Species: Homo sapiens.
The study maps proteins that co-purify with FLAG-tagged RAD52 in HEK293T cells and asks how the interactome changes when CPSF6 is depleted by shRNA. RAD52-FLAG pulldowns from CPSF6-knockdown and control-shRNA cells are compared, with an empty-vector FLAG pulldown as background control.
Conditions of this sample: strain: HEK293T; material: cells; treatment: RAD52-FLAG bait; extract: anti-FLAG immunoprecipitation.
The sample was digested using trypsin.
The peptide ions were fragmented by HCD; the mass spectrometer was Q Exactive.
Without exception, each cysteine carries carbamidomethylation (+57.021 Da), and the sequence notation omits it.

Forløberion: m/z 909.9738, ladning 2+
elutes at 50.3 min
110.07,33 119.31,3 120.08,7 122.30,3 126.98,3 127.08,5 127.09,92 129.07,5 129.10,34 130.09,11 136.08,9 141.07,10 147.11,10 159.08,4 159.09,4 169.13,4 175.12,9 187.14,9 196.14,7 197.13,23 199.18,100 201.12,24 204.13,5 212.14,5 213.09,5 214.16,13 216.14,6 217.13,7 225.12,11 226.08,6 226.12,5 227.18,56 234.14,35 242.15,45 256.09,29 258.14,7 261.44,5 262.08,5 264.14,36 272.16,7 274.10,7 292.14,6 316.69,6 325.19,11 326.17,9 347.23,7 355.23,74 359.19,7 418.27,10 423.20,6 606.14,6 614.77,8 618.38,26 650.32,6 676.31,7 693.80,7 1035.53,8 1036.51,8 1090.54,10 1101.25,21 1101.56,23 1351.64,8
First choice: IIQITCGDYHSLALSK
Confidence: 0.99
Alternative assignments: none found
Mods: only the fixed ones | Calculated mass: 1817.9346 Da | Protein match: E3 ISG15--protein ligase HERC5 (HERC5, Q9UII4) | Protein positions: 140-155 | Stretches of unproven order: I4-H10, S11-L12
Annotated peaks: [(199.18, "a2"), (355.23, "b3"), (227.18, "b2"), (242.15, "internal IQ"), (234.14, "y2"), (129.10, "y1-H2O"), (110.07, "immonium H"), (618.38, "y6"), (201.12, "internal SL"), (214.16, "internal IQ-CO"), (130.09, "y1-NH3"), (418.27, "y4"), (147.11, "y1"), (136.08, "immonium Y"), (272.16, "internal SLA"), (347.23, "y3"), (216.14, "y2-H2O")]